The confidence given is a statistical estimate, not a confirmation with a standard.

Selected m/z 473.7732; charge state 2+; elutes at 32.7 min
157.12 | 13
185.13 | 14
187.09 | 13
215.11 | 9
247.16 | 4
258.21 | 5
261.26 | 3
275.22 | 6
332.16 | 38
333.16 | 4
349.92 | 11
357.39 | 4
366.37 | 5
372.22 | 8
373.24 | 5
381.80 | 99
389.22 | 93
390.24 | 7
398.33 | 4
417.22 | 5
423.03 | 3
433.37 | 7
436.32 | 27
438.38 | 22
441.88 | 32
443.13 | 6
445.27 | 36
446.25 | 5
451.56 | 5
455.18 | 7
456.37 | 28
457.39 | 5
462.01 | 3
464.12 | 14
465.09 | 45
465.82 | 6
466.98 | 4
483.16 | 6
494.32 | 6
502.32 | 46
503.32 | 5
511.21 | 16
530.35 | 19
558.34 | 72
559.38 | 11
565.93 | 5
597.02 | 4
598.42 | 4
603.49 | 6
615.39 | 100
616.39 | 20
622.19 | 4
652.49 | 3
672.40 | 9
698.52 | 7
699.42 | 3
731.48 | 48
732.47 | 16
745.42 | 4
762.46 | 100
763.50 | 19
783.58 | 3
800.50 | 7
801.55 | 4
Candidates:
#1 ALM(+15.99)LLNQK	very high
Molecular formula: C41H75N11O12S; Error: +0.1 ppm; Share of listed intensity explained: 71%; Backbone bonds with an ion: 7 of 7; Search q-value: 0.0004; Observed mass: 945.532 Da
Interpreted peaks: 275.22 = y2+, 389.22 = y3+, 502.32 = y4+, 615.39 = y5+, 762.46 = y6+, 381.80 = y6++, 438.38 = y7++, 185.13 = b2+, 332.16 = b3+, 445.27 = b4+, 558.34 = b5+, 672.40 = b6+, 800.50 = b7+, 258.21 = y2-NH3+, 372.22 = y3-NH3+, 598.42 = y5-NH3+, 745.42 = y6-NH3+, 157.12 = a2+, 417.22 = a4+, 530.35 = a5+, 465.09 = p-H2O++, 390.24 = y3+ 13C, 446.25 = b4+ 13C, 503.32 = y4+ 13C, 559.38 = b5+ 13C, 616.39 = y5+ 13C, 763.50 = y6+ 13C, 801.55 = b7+ 13C

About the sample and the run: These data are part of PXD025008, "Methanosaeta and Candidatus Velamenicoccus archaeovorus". Protein digestion was performed with trypsin. Run on LTQ Orbitrap Velos, fragmented with CID. Fragment m/z values are accurate only to about 0.5.